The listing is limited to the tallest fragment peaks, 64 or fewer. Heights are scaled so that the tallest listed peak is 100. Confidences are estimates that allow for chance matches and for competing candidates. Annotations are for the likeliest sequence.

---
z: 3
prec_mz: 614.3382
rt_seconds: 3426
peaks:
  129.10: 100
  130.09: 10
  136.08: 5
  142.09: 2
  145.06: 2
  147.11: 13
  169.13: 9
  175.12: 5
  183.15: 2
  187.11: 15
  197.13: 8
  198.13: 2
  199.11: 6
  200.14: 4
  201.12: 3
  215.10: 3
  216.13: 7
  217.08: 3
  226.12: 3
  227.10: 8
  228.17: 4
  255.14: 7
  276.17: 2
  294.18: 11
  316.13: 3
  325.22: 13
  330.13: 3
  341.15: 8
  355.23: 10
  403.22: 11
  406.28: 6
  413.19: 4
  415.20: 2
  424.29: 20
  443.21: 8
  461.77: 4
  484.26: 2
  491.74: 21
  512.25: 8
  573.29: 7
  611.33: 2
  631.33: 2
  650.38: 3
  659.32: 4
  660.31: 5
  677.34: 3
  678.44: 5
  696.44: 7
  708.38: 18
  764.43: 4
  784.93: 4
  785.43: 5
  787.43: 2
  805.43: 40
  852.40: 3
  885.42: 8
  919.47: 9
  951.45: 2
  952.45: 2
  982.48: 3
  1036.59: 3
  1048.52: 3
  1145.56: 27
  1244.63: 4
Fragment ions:
y1-18 129.10
y1-17 130.09
b2 145.06
y1 147.11
y3^2 197.13
b3-18 255.14
y2-18 276.17
y2 294.18
int. PSM 316.13
int. KPV 325.22
int. PEN 341.15
y7^2 403.22
int. PPSM 413.19
int. PSMV 415.20
int. PVKV 424.29
b9^2 461.77
int. PPSMV 512.25
y10^2 573.29
int. PPSMVF 659.32
b7 696.44
y6 708.38
y14^2 784.93
y14^2 iso1 785.43
y7 805.43
y8 919.47
b10 1036.59
y9 1048.52
y10 1145.56
y11 1244.63
What it could be:
1. GSKPVKVPENPPSMVFK 99%
Modifications: none; Elemental formula: C84H137N21O23S; Intensity explained: 67%; Backbone bonds with an ion: 11 of 16; Neutral mass: 1839.993 Da

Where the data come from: This one is from Homo sapiens. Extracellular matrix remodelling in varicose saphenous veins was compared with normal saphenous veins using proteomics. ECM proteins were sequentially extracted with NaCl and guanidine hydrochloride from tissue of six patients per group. Experimental condition: material: saphenous vein tissue; clinical group: varicose vein; extract: 0.5 M NaCl extract. Fragment ions were generated by HCD.